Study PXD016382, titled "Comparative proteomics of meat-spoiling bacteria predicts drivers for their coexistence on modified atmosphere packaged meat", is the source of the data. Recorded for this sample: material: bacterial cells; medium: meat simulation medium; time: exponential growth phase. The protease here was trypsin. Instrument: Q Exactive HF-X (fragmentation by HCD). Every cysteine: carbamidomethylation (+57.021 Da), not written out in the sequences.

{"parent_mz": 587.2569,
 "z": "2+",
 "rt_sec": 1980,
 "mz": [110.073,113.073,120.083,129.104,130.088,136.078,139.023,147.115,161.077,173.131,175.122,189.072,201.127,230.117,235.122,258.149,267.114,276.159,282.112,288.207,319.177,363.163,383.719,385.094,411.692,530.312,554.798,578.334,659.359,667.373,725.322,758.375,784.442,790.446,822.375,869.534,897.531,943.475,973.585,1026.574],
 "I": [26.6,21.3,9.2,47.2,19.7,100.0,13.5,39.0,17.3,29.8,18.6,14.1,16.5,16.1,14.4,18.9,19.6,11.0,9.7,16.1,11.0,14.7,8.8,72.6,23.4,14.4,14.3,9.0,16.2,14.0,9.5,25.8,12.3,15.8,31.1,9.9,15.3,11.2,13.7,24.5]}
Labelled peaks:
147.115 → y1 +K
725.322 → y5
363.163 → y5^2
822.375 → y6 +P
411.692 → y6^2
189.072 → b2 +GM
129.104 → y1-H2O
130.088 → y1-NH3
758.375 → y6-CH4SO
161.077 → a2
110.073 → immonium H
136.078 → immonium Y
Possible identities:
  GMYPHYM[+15.9949]MK, probability 0.55
  GMYPHYMM[+15.9949]K, probability 0.40
Species: Brochothrix thermosphacta